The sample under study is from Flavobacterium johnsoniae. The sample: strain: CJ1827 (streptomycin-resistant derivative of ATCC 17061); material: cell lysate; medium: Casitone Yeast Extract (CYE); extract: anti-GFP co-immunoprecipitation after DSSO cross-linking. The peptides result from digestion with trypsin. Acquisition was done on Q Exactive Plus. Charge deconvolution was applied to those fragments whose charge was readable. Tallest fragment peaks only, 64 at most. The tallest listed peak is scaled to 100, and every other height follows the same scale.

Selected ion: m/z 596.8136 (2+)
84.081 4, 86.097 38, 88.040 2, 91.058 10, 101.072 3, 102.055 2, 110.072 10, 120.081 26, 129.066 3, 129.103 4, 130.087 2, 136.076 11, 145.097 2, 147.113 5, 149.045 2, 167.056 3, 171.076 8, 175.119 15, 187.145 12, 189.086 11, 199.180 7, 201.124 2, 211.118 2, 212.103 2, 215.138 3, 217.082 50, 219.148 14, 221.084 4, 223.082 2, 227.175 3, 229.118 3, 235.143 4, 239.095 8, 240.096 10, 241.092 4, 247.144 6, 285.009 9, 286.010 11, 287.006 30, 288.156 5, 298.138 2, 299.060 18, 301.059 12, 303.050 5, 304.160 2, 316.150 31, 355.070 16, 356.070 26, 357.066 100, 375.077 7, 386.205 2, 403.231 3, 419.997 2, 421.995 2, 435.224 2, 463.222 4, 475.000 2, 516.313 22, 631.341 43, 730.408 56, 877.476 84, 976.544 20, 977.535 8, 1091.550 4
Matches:
#1 TDVFVDLVER: secure, 99%
PTMs: none; Mass error: -0.8 ppm; Explained intensity: 54%; Cleavages seen: 8 of 9; Species: Flavobacterium johnsoniae; Order not fixed by the main ion series: T1-D2
Marked peaks:
mz,ion
86.10,imm(L/I)
88.04,imm(D)
102.06,imm(E)
120.08,imm(F)
175.12,y1
189.09,a2
201.12,internal-DL-CO
217.08,b2
219.15,internal-VF-CO
229.12,internal-DL
247.14,internal-VF
288.16,a3
298.14,b3-H2O
304.16,y2
316.15,b3
386.21,y3-NH3
403.23,y3
435.22,a4
463.22,b4
516.31,y4
631.34,y5
730.41,y6
877.48,y7
976.54,y8